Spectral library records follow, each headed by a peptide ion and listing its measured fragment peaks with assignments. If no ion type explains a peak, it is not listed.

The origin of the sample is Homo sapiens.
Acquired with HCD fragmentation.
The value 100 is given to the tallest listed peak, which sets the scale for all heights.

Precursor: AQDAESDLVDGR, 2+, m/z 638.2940
158.092 2 y1-NH3
172.108 2 a2
175.119 2 y1
183.076 28 b2-NH3
187.071 4 internal DA
200.103 38 b2
201.085 1 internal AE
215.112 2 y2-NH3
232.140 45 y2
244.092 9 internal QD
298.104 11 b3-NH3
315.129 29 b3
347.168 13 y3
369.140 9 b4-NH3
386.167 3 b4
446.232 7 y4
559.319 25 y5
593.771 4 y11-H2O^2+
674.345 15 y6
761.379 55 y7
872.414 8 y8-H2O
890.422 40 y8
961.462 38 y9
1058.478 3 y10-H2O
1059.466 3 y10-NH3
1076.484 100 y10
1187.507 4 y11-NH3
Posterior probability: 0.99

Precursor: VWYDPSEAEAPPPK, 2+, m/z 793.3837
130.087 2 y1-NH3
136.076 6 imm Y
147.113 3 y1
159.092 14 imm W
244.166 13 y2
258.161 48 a2
286.155 81 b2
341.218 28 y3
438.272 100 y4
509.311 19 y5
564.244 5 b4
709.392 5 y7
1022.517 51 y10
1137.548 7 y11
1300.607 7 y12
Posterior probability: 0.99

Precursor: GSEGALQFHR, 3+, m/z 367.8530
110.072 14 imm H
117.066 23 a2
120.081 16 imm F
127.051 17 b2-H2O
129.066 5 internal GA
145.061 20 b2
156.593 5 y2^2+
157.109 4 y1-H2O
157.134 12 internal AL-CO
158.093 9 y1-NH3
169.061 9 internal EG-H2O
175.119 84 y1
185.129 4 internal AL
187.072 8 internal EG
189.087 11 internal SE-CO
199.072 8 internal SE-H2O
217.082 4 internal SE
230.129 5 y3^2+
242.150 22 internal LQ
256.093 9 b3-H2O
285.134 6 internal FH
285.644 24 y4-NH3^2+
294.166 9 y2-H2O
295.150 6 y2-NH3
312.178 45 y2
350.699 15 y5^2+
384.152 8 b5-H2O
386.217 4 y6^2+
413.193 4 internal QFH
414.728 6 y7^2+
442.221 5 y3-NH3
459.247 100 y3
470.243 4 y8-H2O^2+
497.237 4 b6-H2O
569.295 12 y4-H2O
570.280 33 y4-NH3
587.306 67 y4
700.390 19 y5
Posterior probability: 0.99